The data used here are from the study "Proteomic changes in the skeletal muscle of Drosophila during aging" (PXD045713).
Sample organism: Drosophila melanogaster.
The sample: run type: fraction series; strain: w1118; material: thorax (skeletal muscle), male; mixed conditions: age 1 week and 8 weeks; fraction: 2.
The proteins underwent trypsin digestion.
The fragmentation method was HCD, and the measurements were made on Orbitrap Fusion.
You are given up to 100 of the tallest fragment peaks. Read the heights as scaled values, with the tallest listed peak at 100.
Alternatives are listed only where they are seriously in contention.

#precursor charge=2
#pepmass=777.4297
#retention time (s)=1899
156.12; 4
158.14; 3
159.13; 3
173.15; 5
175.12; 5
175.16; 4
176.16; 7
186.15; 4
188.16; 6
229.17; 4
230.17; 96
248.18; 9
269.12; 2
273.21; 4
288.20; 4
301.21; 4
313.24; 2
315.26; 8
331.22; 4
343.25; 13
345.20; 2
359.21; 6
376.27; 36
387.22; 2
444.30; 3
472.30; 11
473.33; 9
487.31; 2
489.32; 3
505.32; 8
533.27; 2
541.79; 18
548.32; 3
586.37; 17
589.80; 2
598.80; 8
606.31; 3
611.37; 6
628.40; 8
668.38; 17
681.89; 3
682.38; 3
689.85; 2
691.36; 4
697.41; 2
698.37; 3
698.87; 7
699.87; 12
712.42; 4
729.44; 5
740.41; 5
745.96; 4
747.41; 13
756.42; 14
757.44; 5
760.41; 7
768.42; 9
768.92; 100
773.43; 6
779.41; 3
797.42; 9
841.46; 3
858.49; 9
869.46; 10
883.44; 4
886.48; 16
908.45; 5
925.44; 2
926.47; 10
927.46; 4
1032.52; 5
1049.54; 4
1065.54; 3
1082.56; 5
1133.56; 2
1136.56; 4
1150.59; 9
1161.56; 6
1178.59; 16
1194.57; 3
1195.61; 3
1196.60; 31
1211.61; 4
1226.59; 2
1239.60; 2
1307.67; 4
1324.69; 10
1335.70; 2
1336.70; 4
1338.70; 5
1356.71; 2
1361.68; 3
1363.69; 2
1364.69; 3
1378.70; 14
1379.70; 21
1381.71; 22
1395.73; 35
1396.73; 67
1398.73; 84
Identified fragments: 376.27 -> y1, 505.32 -> y2, 668.38 -> y3, 797.42 -> y4, 926.47 -> y5, 1082.56 -> y6, 541.79 -> y6^2, 1211.61 -> y7, 606.31 -> y7^2, 343.25 -> b1, 472.30 -> b2, 628.40 -> b3, 757.44 -> b4, 886.48 -> b5, 1049.54 -> b6, 1178.59 -> b7, 589.80 -> b7^2, 487.31 -> y2-18, 779.41 -> y4-18, 908.45 -> y5-18, 1065.54 -> y6-17, 533.27 -> y6-17^2, 1194.57 -> y7-17, 611.37 -> b3-17, 740.41 -> b4-17, 869.46 -> b5-17, 1032.52 -> b6-17, 1161.56 -> b7-17, 315.26 -> a1, 444.30 -> a2, 729.44 -> a4, 858.49 -> a5, 1150.59 -> a7, 768.42 -> p-18^2, 768.92 -> p-17^2, 230.17 -> cleaved tag
Best match: (tmt)-IEREEYEK(tmt)
Assignment confidence: confident, 99%
Mods: a TMT 6/10/11-plex tag on the N-terminus and a TMT 6/10/11-plex tag on K8
Mass error: -3.5 ppm
Share of listed intensity explained: 46%
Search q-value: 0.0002
Species: Drosophila melanogaster
Measured neutral mass: 1552.845 Da
Residues the ladder does not order: none